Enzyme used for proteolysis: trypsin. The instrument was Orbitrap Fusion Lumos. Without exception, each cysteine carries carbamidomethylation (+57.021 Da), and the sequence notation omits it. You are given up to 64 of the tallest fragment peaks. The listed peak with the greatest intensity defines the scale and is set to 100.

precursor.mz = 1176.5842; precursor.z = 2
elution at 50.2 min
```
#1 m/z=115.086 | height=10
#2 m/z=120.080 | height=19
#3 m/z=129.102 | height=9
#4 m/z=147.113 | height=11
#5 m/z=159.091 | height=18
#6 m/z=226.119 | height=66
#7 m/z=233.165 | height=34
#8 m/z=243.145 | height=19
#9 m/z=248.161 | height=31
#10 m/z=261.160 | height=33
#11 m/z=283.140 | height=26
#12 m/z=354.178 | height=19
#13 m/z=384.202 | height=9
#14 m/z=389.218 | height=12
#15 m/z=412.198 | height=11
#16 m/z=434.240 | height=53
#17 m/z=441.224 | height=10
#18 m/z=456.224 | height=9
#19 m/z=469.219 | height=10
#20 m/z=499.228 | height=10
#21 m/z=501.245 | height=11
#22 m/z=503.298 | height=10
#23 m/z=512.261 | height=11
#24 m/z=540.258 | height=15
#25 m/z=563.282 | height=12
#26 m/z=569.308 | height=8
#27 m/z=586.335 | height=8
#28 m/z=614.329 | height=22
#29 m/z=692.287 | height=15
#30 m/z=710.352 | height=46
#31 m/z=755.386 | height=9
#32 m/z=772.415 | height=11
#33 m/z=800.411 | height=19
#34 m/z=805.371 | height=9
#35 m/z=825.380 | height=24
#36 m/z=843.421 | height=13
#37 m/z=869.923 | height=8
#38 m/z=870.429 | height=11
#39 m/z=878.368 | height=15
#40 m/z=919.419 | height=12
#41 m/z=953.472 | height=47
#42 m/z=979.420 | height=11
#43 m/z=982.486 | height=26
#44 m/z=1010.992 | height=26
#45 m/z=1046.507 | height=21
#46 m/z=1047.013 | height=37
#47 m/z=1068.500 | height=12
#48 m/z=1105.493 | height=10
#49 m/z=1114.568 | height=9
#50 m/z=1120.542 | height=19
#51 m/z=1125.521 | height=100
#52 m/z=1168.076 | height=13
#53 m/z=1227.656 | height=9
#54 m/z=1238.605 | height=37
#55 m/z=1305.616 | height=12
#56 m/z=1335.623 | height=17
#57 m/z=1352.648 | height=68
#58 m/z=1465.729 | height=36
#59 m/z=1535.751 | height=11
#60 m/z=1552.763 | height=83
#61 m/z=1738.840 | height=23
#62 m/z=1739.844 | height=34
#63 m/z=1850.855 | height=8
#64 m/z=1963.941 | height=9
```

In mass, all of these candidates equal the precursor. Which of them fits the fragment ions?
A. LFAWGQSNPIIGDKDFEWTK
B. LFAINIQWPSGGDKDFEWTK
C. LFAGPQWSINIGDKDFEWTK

Option C.

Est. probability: 99%
Annotation:
y1 +K: 147.113
y2 +T: 248.161
y3 +W: 434.240
y4 +E: 563.282
y5 +F: 710.352
y6 +D: 825.380
y7 +K: 953.472
y8 +D: 1068.500
y9 +G: 1125.521
y10 +I: 1238.605
y11 +N: 1352.648
y12 +I: 1465.729
y13 +S: 1552.763
y14 +W: 1738.840
y14++: 869.923
y16 +PQ: 1963.941
y16++: 982.486
y17++ +G: 1010.992
y18++ +A: 1046.507
b2 +LF: 261.160
b4 +AG: 389.218
b6 +PQ: 614.329
b7 +W: 800.411
b10 +SIN: 1114.568
b11 +I: 1227.656
y1-H2O: 129.102
y11-NH3: 1335.623
a2: 233.165
a6: 586.335
a7: 772.415
parent-NH3++: 1168.076
int PQ: 226.119
int GPQ: 283.140
int AGPQ: 354.178
int PQW: 412.198
int GPQW: 469.219
int PQWS: 499.228
int WSIN: 501.245
F immonium: 120.080
W immonium: 159.091
y14++ isotope: 870.429
y18++ isotope: 1047.013
y14 isotope: 1739.844